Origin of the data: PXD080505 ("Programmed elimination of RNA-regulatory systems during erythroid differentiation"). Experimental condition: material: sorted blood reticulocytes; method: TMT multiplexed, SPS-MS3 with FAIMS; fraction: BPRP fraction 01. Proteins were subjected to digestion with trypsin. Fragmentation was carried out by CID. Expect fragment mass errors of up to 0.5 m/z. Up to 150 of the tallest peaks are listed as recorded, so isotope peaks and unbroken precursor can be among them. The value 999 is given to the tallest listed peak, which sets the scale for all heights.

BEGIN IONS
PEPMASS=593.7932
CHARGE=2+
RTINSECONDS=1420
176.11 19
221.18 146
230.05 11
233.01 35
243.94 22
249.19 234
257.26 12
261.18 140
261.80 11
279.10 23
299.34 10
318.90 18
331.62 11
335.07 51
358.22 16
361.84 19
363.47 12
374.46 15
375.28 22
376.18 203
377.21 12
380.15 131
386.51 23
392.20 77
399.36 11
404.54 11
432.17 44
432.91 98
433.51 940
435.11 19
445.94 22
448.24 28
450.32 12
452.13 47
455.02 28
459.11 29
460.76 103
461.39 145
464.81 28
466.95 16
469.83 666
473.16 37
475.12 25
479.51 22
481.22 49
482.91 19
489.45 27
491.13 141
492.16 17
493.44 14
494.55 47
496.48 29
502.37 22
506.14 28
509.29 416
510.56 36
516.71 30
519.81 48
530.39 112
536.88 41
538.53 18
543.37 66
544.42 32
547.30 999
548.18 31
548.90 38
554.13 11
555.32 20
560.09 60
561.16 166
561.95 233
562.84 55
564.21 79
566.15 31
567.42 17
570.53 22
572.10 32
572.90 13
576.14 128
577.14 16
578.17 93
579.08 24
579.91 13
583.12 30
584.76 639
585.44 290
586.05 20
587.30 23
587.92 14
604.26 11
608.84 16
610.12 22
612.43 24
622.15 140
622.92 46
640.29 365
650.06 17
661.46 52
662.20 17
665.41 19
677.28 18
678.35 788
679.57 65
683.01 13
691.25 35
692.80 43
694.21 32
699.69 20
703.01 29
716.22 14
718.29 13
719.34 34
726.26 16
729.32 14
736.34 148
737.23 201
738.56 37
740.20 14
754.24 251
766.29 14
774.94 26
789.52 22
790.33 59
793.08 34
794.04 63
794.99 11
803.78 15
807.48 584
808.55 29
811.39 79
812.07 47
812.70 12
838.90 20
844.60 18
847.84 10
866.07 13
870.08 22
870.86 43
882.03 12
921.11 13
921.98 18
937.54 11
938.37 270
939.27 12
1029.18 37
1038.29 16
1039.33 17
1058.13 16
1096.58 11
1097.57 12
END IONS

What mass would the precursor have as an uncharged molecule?
1185.572 Da, from (m/z − 1.00728) × 2.

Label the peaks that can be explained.
547.30 = y3; 433.51 = y2; 678.35 = y4; 469.83 = y6^2; 584.76 = parent-H2O^2; 807.48 = y5; 509.29 = b4; 640.29 = b5; 938.37 = y6; 754.24 = b6; 249.19 = b2; 376.18 = y1; 737.23 = b6-NH3; 736.34 = b6-H2O; 221.18 = a2; 491.13 = b4-H2O; 622.15 = b5-H2O; 380.15 = b3; 530.39 = y3-NH3; 460.76 = y6-H2O^2; 811.39 = b7; 548.18 = y3 M+1; 808.55 = y5 M+1; 492.16 = b4-H2O M+1; 939.27 = y6 M+1; 377.21 = y1 M+1

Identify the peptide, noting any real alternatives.
TFMEMNGK[+229.1629] - 0.99

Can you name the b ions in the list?
b2, b3, b4, b5, b6 and b7.